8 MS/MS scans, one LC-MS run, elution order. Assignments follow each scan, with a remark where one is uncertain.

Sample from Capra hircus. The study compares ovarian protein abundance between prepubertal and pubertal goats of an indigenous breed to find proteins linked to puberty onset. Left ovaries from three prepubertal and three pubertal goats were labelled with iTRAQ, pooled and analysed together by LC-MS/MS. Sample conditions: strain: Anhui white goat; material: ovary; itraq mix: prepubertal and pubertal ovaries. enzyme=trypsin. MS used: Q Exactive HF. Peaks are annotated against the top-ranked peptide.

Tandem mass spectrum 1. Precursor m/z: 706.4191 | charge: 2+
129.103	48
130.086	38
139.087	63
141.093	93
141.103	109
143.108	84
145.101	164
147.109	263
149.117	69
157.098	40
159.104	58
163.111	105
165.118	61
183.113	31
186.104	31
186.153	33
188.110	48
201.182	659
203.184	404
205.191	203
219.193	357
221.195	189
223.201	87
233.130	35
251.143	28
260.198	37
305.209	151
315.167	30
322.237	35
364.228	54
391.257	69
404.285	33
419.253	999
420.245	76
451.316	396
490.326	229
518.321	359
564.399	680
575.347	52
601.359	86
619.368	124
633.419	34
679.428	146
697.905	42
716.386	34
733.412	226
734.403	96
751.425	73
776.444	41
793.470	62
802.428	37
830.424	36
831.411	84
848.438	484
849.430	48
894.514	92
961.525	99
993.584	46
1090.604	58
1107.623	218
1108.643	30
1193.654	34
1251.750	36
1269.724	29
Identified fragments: y1 at 451.32 | y2 at 564.40 | y3 at 679.43 | y4 at 793.47 | y5 at 894.51 | y6 at 993.58 | b1 at 419.25 | b2 at 518.32 | b3 at 619.37 | b4 at 733.41 | b5 at 848.44 | b6 at 961.53 | y4-NH3 at 776.44 | b3-H2O at 601.36 | b4-NH3 at 716.39 | b5-H2O at 830.42 | b5-NH3 at 831.41 | a1 at 391.26 | a2 at 490.33 | p-NH3 2+ at 697.91 | internal VTN at 315.17 | cleaved tag at 305.21
Top hit: [+304.2054]-NVTNN[+0.9840]LK[+304.2054]
Probability: 99%
Competing matches: none found
PTMs: an iTRAQ 8-plex tag on the N-terminus, deamidation on N5 and an iTRAQ 8-plex tag on K7; Monoisotopic mass: 1410.8292 Da; Intensity explained: 51%

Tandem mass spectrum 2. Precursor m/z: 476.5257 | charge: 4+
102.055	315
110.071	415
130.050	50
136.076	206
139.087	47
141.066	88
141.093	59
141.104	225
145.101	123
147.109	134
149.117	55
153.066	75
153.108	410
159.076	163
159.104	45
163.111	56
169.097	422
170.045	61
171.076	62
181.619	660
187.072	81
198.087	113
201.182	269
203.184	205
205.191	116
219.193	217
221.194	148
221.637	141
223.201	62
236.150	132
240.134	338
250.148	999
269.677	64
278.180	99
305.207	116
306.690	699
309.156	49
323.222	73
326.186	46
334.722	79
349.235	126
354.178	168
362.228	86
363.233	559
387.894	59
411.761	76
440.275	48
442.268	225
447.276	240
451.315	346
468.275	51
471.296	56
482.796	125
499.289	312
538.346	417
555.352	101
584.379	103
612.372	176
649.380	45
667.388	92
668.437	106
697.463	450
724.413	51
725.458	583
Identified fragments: y1 at 451.32 | y2 at 538.35 | y2 2+ at 269.68 | y3 at 667.39 | y4 at 724.41 | b1 at 499.29 | b1 2+ at 250.15 | b2 at 612.37 | b2 2+ at 306.69 | b3 at 725.46 | b3 2+ at 363.23 | b4 2+ at 411.76 | b5 2+ at 447.28 | b6 2+ at 482.80 | y3-H2O at 649.38 | a1 at 471.30 | a2 at 584.38 | a3 at 697.46 | internal TG-H2O at 141.07 | internal TG at 159.08 | internal PA at 169.10 | internal GE at 187.07 | internal PAA at 240.13 | internal PAAN at 354.18 | E immonium at 102.06 | H immonium at 110.07
Top hit: [+304.2054]-H[+57.0215]LIPAANTGESK[+304.2054]
Probability: 75%
Competing matches: none found

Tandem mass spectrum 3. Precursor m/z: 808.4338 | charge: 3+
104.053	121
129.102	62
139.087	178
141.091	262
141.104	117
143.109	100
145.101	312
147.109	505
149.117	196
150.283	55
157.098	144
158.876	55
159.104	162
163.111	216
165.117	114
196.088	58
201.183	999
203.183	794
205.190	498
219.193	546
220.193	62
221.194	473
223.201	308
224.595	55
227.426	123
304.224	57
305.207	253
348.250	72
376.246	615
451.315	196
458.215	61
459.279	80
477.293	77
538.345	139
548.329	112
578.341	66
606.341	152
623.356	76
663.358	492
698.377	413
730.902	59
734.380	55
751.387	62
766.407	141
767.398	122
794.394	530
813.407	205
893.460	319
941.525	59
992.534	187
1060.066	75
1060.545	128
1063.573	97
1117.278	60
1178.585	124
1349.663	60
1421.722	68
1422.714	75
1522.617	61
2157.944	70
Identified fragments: y1 at 451.32 | y2 at 538.35 | y3 at 698.38 | y4 at 813.41 | y5 2+ at 623.36 | b1 at 376.25 | b2 at 477.29 | b3 at 606.34 | b4 at 663.36 | b5 at 794.39 | b6 at 893.46 | b7 at 992.53 | b8 at 1063.57 | b9 at 1178.59 | b2-H2O at 459.28 | a1 at 348.25 | a3 at 578.34 | a5 at 766.41 | M immonium at 104.05
Top hit: [+304.2054]-ATEGMVVADK[+304.2054]N[+0.9840]C[+57.0215]SK[+304.2054]
Probability: 90%
Competing matches: none found
PTMs: an iTRAQ 8-plex tag on the N-terminus, an iTRAQ 8-plex tag on K10, deamidation on N11, carbamidomethylation on C12 and an iTRAQ 8-plex tag on K14; Monoisotopic mass: 2422.2964 Da; Intensity explained: 34%; Organism: Capra hircus

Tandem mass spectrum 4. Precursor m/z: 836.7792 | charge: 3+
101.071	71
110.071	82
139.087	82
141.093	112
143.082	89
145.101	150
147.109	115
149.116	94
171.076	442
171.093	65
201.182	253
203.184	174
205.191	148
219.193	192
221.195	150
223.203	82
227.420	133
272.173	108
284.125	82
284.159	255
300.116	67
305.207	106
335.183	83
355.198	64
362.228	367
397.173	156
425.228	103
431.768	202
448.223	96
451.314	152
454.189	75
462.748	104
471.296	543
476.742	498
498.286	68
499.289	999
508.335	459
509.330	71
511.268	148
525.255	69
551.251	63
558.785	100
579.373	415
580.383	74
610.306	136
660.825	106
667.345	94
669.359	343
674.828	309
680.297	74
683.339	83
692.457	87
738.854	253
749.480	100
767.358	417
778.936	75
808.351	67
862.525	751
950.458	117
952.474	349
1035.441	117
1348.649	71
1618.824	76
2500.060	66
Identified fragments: y1 at 451.31 | y2 at 508.34 | y3 at 579.37 | y4 at 692.46 | y5 at 749.48 | y6 at 862.53 | y6 2+ at 431.77 | y13 2+ at 778.94 | b1 at 362.23 | b2 at 499.29 | b4 at 669.36 | b4 2+ at 335.18 | b7 at 952.47 | b7 2+ at 476.74 | b10 2+ at 610.31 | b11 at 1348.65 | b11 2+ at 674.83 | b12 2+ at 738.85 | b13 2+ at 767.36 | a2 at 471.30 | internal P[+15.9949]G-CO at 143.08 | internal P[+15.9949]G at 171.08 | internal P[+15.9949]GP[+15.9949] at 284.13 | internal GLP[+15.9949] at 284.16 | internal P[+15.9949]GE at 300.12 | internal P[+15.9949]GLA at 355.20 | internal P[+15.9949]GP[+15.9949]P[+15.9949]G at 454.19 | Q immonium at 101.07 | H immonium at 110.07
Top hit: [+304.2054]-GHP[+15.9949]GP[+15.9949]P[+15.9949]GPP[+15.9949]GEQGLP[+15.9949]GLAGK[+304.2054]
Probability: 70%
Competing matches: none found

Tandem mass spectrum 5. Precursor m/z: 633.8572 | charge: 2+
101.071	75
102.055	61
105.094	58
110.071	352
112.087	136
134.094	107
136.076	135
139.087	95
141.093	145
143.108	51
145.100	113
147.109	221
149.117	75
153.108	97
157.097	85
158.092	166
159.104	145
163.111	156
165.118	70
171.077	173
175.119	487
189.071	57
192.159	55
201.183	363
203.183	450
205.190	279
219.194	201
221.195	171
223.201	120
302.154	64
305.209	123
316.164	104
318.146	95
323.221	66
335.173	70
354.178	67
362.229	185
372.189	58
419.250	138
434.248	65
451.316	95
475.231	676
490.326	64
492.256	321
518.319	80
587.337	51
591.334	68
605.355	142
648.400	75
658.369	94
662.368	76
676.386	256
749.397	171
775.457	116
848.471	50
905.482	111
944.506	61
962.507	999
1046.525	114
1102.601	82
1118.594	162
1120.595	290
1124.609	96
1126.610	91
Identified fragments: y1 at 175.12 | y4 at 492.26 | y5 at 591.33 | y6 at 662.37 | y7 at 749.40 | y8 at 848.47 | y9 at 905.48 | b1 at 362.23 | b2 at 419.25 | b3 at 518.32 | b4 at 605.36 | b5 at 676.39 | b6 at 775.46 | y1-NH3 at 158.09 | y4-NH3 at 475.23 | b4-H2O at 587.34 | a3 at 490.33 | a5 at 648.40 | internal P[+15.9949]GF at 318.15 | R-NH3 immonium at 112.09
Top hit: [+304.2054]-GGVSAVP[+15.9949]GFR
Probability: 70%
Competing matches: none found

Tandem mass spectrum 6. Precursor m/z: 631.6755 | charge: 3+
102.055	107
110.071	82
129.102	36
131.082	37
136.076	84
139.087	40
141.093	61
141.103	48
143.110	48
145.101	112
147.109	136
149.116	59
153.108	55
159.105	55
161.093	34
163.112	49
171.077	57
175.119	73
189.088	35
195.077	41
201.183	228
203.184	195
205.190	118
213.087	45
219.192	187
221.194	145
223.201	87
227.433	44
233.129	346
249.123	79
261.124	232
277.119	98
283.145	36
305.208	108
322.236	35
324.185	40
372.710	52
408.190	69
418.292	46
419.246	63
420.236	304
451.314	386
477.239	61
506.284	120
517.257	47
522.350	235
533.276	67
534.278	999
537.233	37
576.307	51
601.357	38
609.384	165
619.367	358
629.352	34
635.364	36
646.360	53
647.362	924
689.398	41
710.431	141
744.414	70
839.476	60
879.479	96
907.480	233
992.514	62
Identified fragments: y1 at 451.31 | y2 at 522.35 | y3 at 609.38 | y4 at 710.43 | y5 at 839.48 | b1 at 420.24 | b2 at 534.28 | b3 at 647.36 | b4 at 744.41 | b5 at 907.48 | b2-NH3 at 517.26 | b3-H2O at 629.35 | a2 at 506.28 | a3 at 619.37 | a5 at 879.48 | internal PY-CO at 233.13 | internal FE-CO at 249.12 | internal PY at 261.12 | internal FE at 277.12 | internal PYF at 408.19 | internal PYFE at 537.23 | E immonium at 102.06 | Y immonium at 136.08 | cleaved tag at 305.21
Top hit: [+304.2054]-N[+0.9840]NIPYFETSAK[+304.2054]
Probability: 85%
Competing matches: [+304.2054]-NN[+0.9840]IPYFETSAK[+304.2054] (prob. 15%)
The peaks do not settle the modification site.
PTMs: an iTRAQ 8-plex tag on the N-terminus, deamidation on N1 and an iTRAQ 8-plex tag on K11; Monoisotopic mass: 1892.0141 Da; Intensity explained: 66%

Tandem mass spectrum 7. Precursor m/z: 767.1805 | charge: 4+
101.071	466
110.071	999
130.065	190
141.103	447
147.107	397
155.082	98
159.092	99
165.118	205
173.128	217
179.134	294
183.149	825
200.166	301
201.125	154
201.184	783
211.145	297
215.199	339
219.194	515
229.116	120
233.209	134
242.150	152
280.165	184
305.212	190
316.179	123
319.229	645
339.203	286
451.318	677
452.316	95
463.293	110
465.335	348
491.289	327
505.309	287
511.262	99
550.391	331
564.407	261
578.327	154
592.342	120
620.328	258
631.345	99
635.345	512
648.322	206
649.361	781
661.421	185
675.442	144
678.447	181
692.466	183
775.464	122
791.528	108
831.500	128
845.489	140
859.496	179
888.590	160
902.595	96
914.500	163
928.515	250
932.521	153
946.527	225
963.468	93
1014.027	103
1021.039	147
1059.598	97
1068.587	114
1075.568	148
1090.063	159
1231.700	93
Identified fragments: nothing assigned
Top hit: no reliable match

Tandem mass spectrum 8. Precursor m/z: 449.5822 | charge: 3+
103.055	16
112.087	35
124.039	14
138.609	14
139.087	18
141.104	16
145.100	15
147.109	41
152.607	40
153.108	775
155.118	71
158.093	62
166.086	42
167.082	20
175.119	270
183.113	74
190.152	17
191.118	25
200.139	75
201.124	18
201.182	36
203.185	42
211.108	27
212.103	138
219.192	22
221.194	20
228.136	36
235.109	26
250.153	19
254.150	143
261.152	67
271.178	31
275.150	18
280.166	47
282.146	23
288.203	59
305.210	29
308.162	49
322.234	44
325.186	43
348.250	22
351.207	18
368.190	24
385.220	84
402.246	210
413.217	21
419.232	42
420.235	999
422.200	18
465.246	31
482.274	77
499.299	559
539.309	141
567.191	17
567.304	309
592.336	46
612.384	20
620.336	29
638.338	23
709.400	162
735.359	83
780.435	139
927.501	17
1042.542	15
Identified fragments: y1 at 175.12 | y2 at 288.20 | y3 at 402.25 | y4 at 499.30 | y4 2+ at 250.15 | y5 at 612.38 | y6 at 709.40 | y7 at 780.44 | y8 at 927.50 | b1 at 420.24 | b2 at 567.30 | b4 at 735.36 | y1-NH3 at 158.09 | y2-NH3 at 271.18 | y3-NH3 at 385.22 | y4-NH3 at 482.27 | b3-H2O at 620.34 | a2 at 539.31 | internal D[-18.0106]I-CO at 183.11 | internal NL-CO at 200.14 | internal D[-18.0106]I at 211.11 | internal PN at 212.10 | internal NL at 228.14 | internal AD[-18.0106]I at 282.15 | internal D[-18.0106]IP at 308.16 | internal IPN at 325.19 | internal D[-18.0106]IPN at 422.20 | R-NH3 immonium at 112.09 | cleaved tag at 305.21
Top hit: [+304.2054]-DFAD[-18.0106]IPNLR
Probability: 90%
Competing matches: none found
PTMs: an iTRAQ 8-plex tag on the N-terminus and dehydration on D4; Monoisotopic mass: 1345.7297 Da; Intensity explained: 67%